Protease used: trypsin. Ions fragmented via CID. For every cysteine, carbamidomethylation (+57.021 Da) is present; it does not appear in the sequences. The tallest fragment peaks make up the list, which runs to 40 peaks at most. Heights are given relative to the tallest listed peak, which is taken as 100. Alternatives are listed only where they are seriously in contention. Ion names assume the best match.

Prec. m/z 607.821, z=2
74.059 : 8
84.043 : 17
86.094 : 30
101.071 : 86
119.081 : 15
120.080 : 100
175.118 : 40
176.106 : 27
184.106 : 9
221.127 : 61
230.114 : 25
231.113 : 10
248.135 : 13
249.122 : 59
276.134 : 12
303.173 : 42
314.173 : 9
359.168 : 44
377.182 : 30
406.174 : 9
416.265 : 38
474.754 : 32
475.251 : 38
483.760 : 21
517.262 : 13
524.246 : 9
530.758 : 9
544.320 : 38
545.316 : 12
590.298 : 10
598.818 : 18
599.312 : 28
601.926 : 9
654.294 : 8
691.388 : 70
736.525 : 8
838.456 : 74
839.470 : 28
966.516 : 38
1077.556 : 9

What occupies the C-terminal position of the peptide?
The residue is arginine (R).

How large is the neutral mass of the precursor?
1213.627 Da, from (m/z − 1.00728) × 2.

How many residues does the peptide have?
Its length is 9 residues.

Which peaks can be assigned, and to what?
y1 +R 175.118
y2 +Q 303.173
y3 +L 416.265
y4 +Q 544.320
y5 +F 691.388
y6 +F 838.456
y7 +Q 966.516
y7++ 483.760
b2 +FT 249.122
b3 +Q 377.182
b4 +F 524.246
y7-NH3++ 475.251
b2-H2O 231.113
b3-H2O 359.168
b5-NH3 654.294
a2 221.127
precursor-H2O++ 598.818
precursor-NH3++ 599.312
int. TQ 230.114
int. QF 276.134
imm T 74.059
imm Q-NH3 84.043
imm Q 101.071
imm F 120.080

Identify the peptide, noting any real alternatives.
FTQFFQLQR 99%

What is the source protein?
PHA granule-associated protein PhaP (phaP, I3R9Z2), residues 8 to 16.

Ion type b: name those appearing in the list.
b2, b3 and b4.

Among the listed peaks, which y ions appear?
y1, y2, y3, y4, y5, y6 and y7.